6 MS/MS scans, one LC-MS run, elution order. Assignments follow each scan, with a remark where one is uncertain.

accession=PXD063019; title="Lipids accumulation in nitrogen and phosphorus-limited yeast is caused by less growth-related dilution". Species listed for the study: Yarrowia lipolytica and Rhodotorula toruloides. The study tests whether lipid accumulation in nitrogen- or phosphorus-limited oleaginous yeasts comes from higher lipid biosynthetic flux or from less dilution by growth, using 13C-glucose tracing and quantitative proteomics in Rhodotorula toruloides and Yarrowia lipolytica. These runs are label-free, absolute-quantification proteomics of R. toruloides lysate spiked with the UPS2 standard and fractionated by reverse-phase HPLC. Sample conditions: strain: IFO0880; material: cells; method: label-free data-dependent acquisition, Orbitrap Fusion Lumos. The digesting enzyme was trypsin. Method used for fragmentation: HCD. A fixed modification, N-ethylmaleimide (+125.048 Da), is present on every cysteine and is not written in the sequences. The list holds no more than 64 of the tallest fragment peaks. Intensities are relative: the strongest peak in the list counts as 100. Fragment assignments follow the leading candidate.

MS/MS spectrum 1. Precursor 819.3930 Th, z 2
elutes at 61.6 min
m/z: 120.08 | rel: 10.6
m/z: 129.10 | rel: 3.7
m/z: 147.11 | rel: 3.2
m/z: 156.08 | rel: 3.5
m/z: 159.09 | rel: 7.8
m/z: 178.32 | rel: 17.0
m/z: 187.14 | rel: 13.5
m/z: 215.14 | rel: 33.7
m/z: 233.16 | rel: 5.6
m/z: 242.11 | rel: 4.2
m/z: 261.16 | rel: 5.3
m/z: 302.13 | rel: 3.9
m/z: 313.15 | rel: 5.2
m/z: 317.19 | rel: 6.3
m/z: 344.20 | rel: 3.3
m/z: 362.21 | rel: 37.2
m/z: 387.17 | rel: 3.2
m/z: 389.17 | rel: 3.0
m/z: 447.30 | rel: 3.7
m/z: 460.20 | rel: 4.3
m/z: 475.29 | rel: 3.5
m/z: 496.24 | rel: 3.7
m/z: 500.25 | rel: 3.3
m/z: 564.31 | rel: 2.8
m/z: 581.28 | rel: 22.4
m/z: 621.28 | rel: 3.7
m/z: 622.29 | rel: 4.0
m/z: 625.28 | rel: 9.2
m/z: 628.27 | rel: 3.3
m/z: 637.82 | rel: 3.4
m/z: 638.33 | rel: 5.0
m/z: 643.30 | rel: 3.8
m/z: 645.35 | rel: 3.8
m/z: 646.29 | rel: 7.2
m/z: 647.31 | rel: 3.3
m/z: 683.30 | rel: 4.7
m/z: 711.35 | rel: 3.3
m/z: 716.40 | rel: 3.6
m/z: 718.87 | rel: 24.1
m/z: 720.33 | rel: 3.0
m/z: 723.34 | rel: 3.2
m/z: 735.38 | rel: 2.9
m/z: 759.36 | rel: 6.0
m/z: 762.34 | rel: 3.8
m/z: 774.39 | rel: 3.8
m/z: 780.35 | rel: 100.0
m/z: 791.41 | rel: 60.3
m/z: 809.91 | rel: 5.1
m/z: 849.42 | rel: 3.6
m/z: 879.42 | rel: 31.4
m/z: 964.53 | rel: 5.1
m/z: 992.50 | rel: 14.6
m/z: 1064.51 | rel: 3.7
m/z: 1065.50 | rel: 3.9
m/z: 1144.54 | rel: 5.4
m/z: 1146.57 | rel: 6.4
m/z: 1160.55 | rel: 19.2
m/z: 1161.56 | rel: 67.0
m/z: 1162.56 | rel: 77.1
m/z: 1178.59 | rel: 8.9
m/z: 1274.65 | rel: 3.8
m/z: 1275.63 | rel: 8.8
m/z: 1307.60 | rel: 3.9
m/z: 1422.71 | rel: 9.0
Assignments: 156.08 y_1, 159.09 immonium W, 242.11 b_3-H2O, 302.13 TAE internal, 313.15 b_4-H2O, 387.17 AEW internal, 389.17 STAE internal, 460.20 b_5, 496.24 PPTAE internal, 500.25 AEWI internal, 581.28 y_10-NH3 2+, 625.28 PPTAEQ(deam) internal, 628.27 b_6-H2O, 646.29 b_6, 683.30 y_6, 759.36 b_7, 762.34 y_7-H2O, 780.35 y_7, 879.42 y_8, 992.50 y_9, 1160.55 y_10-H2O, 1161.56 y_10-NH3, 1162.56 y_10-NH3 isotope, 1178.59 y_10, 1307.60 y_11
Likeliest peptide: ASTAEWIVPPTAEQ(deam)H 90%
Calculated monoisotopic mass: 1636.7733 Da; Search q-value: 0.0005

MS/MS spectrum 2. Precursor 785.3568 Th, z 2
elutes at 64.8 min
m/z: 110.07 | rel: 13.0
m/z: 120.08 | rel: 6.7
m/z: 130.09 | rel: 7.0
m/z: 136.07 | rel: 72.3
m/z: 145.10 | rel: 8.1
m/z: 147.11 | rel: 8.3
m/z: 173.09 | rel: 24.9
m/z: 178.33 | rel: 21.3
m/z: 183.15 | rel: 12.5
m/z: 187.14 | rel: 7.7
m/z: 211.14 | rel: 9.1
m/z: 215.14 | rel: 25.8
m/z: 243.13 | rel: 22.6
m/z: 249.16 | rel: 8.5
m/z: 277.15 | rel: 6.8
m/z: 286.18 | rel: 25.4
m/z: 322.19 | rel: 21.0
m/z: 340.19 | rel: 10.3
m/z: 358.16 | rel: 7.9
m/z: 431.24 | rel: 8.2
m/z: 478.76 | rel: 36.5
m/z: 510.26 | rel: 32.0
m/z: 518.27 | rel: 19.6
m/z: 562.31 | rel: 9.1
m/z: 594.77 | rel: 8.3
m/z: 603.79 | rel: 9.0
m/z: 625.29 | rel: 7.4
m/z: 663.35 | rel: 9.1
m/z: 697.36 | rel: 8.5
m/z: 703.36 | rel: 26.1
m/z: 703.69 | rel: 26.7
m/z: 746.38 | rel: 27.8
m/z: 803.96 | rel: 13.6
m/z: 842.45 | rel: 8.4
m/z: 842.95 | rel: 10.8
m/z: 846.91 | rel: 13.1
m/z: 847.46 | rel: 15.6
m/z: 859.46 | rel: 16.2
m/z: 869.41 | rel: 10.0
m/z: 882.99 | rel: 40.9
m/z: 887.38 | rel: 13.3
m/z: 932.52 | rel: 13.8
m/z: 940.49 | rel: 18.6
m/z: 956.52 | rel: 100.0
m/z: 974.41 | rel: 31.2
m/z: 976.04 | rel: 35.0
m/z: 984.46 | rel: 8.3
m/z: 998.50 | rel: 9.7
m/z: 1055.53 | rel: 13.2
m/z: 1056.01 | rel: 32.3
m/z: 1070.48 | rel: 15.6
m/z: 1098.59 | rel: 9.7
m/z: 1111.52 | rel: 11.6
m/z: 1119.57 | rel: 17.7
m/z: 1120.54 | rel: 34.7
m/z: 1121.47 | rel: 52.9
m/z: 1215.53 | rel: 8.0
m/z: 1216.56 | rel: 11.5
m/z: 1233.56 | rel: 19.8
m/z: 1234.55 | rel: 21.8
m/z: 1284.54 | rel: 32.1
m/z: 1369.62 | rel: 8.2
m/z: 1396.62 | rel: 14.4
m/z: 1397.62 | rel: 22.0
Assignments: 110.07 immonium H, 120.08 immonium F, 130.09 y_1-NH3, 136.07 immonium Y, 145.10 a_2, 147.11 y_1, 173.09 b_2, 286.18 b_3, 510.26 y_4, 625.29 y_5, 887.38 y_7, 974.41 y_8, 1121.47 y_9, 1284.54 y_10, 1397.62 y_11
Likeliest peptide: TALYFSMMDPEHK 99%
Calculated monoisotopic mass: 1568.7003 Da; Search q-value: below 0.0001; Peptide ends: one end was not made by the enzyme

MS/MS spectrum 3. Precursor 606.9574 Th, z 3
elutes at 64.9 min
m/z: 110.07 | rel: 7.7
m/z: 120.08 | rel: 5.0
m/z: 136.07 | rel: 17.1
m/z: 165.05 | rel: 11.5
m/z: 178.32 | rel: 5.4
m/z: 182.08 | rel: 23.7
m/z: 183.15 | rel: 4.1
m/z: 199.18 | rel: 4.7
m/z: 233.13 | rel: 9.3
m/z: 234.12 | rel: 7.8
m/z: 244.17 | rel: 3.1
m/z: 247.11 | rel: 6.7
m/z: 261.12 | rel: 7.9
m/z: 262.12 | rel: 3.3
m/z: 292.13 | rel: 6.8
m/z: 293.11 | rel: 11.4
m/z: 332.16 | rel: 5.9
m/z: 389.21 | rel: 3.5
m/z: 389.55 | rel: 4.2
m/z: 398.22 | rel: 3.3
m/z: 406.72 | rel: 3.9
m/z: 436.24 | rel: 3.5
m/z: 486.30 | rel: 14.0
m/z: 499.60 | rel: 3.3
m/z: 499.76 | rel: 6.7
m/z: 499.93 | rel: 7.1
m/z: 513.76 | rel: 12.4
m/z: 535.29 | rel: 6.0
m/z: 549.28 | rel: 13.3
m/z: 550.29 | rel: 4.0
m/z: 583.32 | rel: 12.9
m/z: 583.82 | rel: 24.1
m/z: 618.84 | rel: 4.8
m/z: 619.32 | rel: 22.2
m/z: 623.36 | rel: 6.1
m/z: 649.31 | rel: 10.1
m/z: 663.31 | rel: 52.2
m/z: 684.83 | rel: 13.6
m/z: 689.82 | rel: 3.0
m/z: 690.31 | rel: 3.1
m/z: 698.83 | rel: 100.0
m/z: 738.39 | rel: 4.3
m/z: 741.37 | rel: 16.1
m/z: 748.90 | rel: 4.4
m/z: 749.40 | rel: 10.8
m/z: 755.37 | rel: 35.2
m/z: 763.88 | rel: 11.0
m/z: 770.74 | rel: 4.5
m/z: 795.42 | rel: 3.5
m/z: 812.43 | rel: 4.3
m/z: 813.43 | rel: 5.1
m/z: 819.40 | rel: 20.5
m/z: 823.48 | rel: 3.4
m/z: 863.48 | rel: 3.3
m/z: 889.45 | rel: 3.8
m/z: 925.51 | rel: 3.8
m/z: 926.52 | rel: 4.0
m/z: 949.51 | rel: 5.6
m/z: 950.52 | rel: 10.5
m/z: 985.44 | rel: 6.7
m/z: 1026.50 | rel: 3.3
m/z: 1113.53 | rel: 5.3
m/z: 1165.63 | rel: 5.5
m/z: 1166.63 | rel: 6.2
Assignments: 110.07 immonium H, 120.08 immonium F, 136.07 immonium Y, 182.08 y_1, 292.13 y_2-H2O, 293.11 y_2-NH3, 513.76 b_9 2+, 549.28 b_10 2+, 663.31 b_11 2+, 689.82 b_12-H2O 2+, 690.31 b_12-NH3 2+, 698.83 b_12 2+, 755.37 b_13 2+, 819.40 b_14 2+, 889.45 b_8, 1026.50 b_9
Likeliest peptide: DRFVLSNGHACALQY 99%
Calculated monoisotopic mass: 1817.8519 Da; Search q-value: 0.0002; Peptide ends: one end was not made by the enzyme

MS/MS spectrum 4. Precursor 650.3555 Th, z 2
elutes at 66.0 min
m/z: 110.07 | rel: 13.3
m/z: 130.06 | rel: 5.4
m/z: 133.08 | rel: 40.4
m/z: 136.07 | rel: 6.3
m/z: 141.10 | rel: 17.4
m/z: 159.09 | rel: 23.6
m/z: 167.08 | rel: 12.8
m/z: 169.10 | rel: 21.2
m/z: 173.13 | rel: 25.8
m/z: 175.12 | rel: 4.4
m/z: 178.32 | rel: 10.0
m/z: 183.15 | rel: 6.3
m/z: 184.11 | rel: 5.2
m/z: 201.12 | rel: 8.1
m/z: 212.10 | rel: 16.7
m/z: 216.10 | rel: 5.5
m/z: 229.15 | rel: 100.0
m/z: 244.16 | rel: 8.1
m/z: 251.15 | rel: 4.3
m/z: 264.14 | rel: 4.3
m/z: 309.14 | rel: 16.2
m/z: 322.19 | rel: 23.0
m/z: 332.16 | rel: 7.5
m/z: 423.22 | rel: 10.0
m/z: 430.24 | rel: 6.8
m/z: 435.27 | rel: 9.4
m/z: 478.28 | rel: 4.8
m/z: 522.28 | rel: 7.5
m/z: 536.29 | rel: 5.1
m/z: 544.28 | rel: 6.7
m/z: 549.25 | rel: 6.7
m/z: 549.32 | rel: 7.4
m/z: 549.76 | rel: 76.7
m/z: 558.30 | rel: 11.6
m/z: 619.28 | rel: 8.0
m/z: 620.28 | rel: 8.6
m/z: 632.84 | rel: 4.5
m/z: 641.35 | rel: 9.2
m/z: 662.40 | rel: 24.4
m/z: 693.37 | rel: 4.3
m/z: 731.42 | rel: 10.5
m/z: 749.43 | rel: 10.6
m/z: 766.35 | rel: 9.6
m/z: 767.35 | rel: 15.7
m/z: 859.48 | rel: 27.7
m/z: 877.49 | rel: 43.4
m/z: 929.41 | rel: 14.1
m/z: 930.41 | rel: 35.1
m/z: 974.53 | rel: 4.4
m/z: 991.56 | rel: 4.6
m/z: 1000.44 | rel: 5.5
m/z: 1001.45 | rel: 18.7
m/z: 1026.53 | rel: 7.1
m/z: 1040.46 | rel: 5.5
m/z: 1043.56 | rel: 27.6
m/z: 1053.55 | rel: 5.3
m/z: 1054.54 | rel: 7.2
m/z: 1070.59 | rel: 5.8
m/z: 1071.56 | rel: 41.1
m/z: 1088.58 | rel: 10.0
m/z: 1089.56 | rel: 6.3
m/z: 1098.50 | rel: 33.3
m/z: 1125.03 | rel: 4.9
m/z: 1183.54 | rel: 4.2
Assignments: 110.07 immonium H, 173.13 LS-CO internal, 201.12 LS internal, 216.10 SQ internal, 229.15 y_2, 251.15 IH internal, 309.14 y_3-NH3, 322.19 b_3, 423.22 y_4, 430.24 b_8-H2O 2+, 435.27 b_4, 536.29 b_10 2+, 558.30 y_10 2+, 641.35 precursor-H2O 2+, 662.40 b_6, 731.42 b_7-H2O, 749.43 b_7, 859.48 b_8-H2O, 877.49 b_8, 974.53 b_9, 1043.56 a_10, 1053.55 b_10-H2O, 1054.54 b_10-NH3, 1071.56 b_10
Likeliest peptide: AIHINLSQPN(-nh3)PI 35%; else AIHINLSQPN(-nh3)PL 35%

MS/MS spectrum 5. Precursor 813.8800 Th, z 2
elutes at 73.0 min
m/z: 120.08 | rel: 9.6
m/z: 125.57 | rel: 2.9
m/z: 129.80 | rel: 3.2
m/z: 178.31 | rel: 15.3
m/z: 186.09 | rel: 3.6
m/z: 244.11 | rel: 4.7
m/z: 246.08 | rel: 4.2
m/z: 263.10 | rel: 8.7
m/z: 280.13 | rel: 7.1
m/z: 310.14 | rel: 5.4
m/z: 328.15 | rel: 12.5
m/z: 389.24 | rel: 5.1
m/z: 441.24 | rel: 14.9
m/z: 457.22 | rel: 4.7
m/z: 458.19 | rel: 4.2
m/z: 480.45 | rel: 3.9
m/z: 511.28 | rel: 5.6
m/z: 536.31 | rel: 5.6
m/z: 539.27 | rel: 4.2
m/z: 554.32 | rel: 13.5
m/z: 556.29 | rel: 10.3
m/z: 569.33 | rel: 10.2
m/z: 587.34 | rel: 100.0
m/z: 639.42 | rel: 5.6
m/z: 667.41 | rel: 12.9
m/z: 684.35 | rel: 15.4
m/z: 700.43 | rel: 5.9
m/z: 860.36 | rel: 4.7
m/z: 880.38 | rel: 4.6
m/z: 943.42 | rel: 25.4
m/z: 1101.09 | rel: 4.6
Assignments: 120.08 immonium F, 244.11 b_2, 263.10 y_2-NH3, 280.13 y_2, 457.22 b_4, 556.29 b_5, 684.35 b_6, 943.42 y_9
Likeliest peptide: WGVNVQPYSGSTANF 90%
Calculated monoisotopic mass: 1625.7474 Da; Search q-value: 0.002; Peptide ends: one end was not made by the enzyme

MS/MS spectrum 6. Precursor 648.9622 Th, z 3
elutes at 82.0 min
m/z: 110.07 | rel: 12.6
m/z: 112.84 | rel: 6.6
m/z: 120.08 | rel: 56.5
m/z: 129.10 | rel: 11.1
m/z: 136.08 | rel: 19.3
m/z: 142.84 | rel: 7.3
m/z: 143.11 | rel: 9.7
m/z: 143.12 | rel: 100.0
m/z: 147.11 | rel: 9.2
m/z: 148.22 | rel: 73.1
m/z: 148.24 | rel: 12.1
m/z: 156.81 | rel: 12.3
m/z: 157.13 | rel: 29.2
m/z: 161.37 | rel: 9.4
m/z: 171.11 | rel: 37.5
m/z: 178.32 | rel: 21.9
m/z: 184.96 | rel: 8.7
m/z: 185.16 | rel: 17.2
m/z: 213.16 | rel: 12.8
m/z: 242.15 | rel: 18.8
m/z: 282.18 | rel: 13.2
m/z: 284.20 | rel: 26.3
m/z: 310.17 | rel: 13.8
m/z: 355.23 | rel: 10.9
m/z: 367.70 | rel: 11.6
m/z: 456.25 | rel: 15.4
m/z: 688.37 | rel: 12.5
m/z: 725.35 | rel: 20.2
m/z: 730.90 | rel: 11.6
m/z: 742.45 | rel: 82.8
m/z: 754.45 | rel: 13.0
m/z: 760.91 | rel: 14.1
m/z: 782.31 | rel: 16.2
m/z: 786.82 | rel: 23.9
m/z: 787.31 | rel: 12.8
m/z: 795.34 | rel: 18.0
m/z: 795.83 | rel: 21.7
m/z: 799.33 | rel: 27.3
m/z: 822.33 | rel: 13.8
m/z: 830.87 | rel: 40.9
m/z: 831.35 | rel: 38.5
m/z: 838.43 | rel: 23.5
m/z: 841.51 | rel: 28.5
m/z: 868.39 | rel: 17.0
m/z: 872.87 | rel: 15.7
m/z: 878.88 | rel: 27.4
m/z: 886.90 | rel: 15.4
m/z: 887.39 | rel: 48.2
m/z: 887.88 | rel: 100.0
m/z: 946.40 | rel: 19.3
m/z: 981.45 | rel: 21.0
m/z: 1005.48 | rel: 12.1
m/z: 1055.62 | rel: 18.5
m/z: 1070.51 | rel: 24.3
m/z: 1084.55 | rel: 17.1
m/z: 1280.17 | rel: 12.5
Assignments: 120.08 immonium F, 129.10 y_1-H2O, 136.08 immonium Y, 143.12 a_2, 147.11 y_1, 171.11 b_2, 185.16 VI-CO internal, 213.16 VI internal, 284.20 b_3, 310.17 y_2, 355.23 b_4, 782.31 y_6-NH3, 786.82 y_13-H2O 2+, 787.31 y_13-NH3 2+, 795.83 y_13 2+, 799.33 y_6, 822.33 y_14-H2O 2+, 831.35 y_14 2+, 868.39 b_9-H2O, 878.88 y_15-H2O 2+, 887.88 y_15 2+, 946.40 y_7, 981.45 b_10-H2O
Likeliest peptide: AVIASSFADIFNNNM(ox)YK plus an aluminium ion in place of three protons (+23.958 Da), site not determined 40%